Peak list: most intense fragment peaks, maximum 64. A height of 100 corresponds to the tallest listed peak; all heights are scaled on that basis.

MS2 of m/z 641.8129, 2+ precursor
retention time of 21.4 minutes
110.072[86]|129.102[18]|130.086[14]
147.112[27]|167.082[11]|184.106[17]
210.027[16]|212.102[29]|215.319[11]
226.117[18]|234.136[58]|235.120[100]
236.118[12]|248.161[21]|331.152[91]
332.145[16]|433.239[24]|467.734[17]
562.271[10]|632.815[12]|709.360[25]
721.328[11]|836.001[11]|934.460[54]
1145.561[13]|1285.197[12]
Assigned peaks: immonium H 110.072 | y1-H2O 129.102 | y1-NH3 130.086 | y1 147.112 | internal PN-CO 184.106 | internal PN 212.102 | internal PQ 226.117 | b2 235.120 | y2 248.161 | b3-H2O 331.152 | y4 433.239 | y8++ 467.734 | prec-H2O++ 632.815 | y6 709.360 | b6 721.328 | y8 934.460 | y10 1145.561
Match: HPNPQFEGQTK
Match confidence: almost certain
Close rivals: nothing close
Elemental formula: C56H83N17O18
Calculated monoisotopic mass: 1281.6102 Da
Protein match: DNA gyrase subunit B (gyrB, P0A4L9)
Location: 336-346

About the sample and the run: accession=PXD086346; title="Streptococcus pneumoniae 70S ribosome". Taxonomy: Streptococcus pneumoniae TIGR4. Sample conditions: strain: TIGR4; material: purified 70S ribosome; extract: in-gel trypsin digest, three gel slices. The proteins were cleaved with trypsin. These spectra were measured on Q Exactive HF.